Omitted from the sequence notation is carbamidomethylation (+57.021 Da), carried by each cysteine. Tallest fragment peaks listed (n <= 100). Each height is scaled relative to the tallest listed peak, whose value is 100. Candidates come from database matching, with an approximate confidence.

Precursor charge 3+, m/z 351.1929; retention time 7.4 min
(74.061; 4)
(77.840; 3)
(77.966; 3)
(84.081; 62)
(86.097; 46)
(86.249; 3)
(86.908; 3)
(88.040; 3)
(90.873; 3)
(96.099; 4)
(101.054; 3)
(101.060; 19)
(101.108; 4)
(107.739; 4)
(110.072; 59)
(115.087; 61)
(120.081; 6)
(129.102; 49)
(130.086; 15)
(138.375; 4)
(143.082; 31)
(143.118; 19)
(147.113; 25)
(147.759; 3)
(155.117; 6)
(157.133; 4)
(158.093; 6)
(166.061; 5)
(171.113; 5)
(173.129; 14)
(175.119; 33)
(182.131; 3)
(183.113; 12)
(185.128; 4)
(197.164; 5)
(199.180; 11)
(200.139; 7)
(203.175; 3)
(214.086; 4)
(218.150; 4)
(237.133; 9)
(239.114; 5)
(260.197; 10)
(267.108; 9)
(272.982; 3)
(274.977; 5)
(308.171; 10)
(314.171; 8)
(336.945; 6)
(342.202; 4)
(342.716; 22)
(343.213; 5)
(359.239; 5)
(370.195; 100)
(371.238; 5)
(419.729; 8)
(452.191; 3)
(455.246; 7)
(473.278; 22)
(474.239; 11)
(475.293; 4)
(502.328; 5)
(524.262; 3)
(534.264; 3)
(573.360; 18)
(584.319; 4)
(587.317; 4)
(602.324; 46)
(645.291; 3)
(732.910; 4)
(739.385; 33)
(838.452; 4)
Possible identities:
* AAAVHENALR - 99%
Modifications: none
Formula: C44H74N16O14
Share of listed intensity explained: 56%
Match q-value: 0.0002
Observed mass: 1050.557 Da
Explained peaks: y1 175.119 | y3 359.239 | y4 473.278 | y5 602.324 | y6 739.385 | y6^2 370.195 | y7 838.452 | y7^2 419.729 | y8^2 455.246 | b2 143.082 | y1-17 158.093 | y5-18 584.319 | a2 115.087 | internal-AV-28 143.118 | internal-AL-28 157.133 | internal-AV 171.113 | internal-AL 185.128 | internal-VH 237.133 | internal-HE-28 239.114 | internal-HE 267.108 | internal-AVH 308.171 | internal-HENA 452.191 | Imm-L/I 86.097 | Imm-H 110.072

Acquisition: Material from Aspergillus brasiliensis CBS 101740 was analysed. Conditions of this sample: strain: CBS 101740; material: conidia; treatment: untreated control; dose: 0 J/cm2. Enzyme: trypsin. Note that the instrument was Q Exactive HF.